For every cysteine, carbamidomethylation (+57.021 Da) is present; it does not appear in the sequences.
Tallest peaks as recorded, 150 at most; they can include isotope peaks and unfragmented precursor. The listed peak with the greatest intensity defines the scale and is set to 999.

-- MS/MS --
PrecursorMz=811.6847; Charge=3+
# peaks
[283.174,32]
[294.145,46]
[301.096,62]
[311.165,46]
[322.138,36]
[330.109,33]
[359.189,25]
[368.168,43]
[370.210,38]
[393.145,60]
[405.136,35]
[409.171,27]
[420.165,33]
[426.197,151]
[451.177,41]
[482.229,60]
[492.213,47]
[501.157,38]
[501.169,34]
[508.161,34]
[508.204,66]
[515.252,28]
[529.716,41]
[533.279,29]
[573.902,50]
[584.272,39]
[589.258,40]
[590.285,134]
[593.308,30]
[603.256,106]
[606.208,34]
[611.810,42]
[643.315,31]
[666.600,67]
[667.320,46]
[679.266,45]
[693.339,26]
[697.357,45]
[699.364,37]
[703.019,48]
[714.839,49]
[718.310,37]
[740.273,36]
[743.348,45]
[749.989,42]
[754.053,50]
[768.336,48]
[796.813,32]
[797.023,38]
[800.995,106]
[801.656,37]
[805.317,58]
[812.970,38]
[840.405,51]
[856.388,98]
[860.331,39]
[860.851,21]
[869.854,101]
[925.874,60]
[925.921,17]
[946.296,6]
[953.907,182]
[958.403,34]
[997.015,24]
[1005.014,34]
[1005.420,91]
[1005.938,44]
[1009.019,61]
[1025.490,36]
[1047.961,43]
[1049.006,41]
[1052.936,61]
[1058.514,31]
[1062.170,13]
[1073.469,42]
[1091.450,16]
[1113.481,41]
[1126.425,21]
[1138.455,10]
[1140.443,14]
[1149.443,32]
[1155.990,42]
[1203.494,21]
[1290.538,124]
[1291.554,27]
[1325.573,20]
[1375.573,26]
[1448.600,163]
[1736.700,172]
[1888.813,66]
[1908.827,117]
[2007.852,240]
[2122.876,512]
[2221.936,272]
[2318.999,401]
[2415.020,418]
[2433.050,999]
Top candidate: NPVDTGIQCSASMSEHEANTER (0.99)
Modifications: only the fixed ones; Chemical formula: C95H153N31O40S2; Monoisotopic mass: 2432.0333 Da; Precursor error: -0.4 ppm; Explained intensity: 52%; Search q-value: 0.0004; Species: Mus musculus; Neutral mass: 2432.032 Da; Stretches of unproven order: Q8-A11, M13-S14, H16-E17, A18-R22
Assigned peaks: 590.285 = y5; 856.388 = y7; 1203.494 = y10; 1290.538 = y11; 1736.700 = y15; 953.907 = y17^2; 2007.852 = y18; 2122.876 = y19; 2221.936 = y20; 2318.999 = y21; 311.165 = b3; 426.197 = b4; 584.272 = b6; 697.357 = b7; 1448.600 = b14; 860.331 = y15-NH3^2; 1888.813 = y17-H2O; 1052.936 = y19-H2O^2; 294.145 = b3-NH3; 409.171 = b4-NH3; 283.174 = a3; 2433.050 = precursor

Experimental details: The analysed material came from Mus musculus. The sample: material: sperm from caudal epididymis; time: 8 weeks old; multiplexed genotypes: Tmem232 knockout and wild type. The protein sample was treated with trypsin for digestion. The experiment used timsTOF Pro as its mass spectrometer. Fragments with a clear isotope pattern were recalculated as singly charged ions.